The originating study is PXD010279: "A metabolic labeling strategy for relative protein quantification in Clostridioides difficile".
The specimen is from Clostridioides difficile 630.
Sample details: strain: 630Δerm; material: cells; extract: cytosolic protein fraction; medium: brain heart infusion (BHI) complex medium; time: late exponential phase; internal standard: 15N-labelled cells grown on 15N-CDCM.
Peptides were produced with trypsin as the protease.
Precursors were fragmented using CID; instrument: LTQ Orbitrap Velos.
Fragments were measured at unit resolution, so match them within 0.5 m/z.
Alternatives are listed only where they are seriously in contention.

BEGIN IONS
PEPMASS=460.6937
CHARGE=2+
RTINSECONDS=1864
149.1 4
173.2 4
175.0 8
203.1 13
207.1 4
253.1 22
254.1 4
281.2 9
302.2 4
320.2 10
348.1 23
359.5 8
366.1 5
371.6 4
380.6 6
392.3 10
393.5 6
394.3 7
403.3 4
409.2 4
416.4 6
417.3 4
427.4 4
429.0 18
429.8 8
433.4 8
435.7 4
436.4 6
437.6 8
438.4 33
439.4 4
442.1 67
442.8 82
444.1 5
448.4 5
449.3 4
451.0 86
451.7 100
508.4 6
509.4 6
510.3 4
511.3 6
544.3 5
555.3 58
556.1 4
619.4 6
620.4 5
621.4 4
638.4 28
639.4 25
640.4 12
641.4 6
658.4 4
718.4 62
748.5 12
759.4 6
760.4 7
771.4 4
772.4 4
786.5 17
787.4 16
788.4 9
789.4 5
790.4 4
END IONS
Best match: DSYYNMK
Confidence: probable, 95%
Not ruled out: none close
Modified residues: none
Theoretical neutral mass: 919.3746 Da
Precursor error: -1.9 ppm
Matched intensity: 31%
Bond coverage: 3 of 6
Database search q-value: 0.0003
From protein: Peptidase T (pepT, Q18AP6)
Position in protein: 317-323
Observed mass: 919.373 Da
Peak annotations:
- y3, 392.3
- y4, 555.3
- y5, 718.4
- b2, 203.1
- b3, 366.1
- b3-H2O, 348.1
- b4-H2O, 511.3
- a2, 175.0
- parent-H2O(2+), 451.7
- y4 M+1, 556.1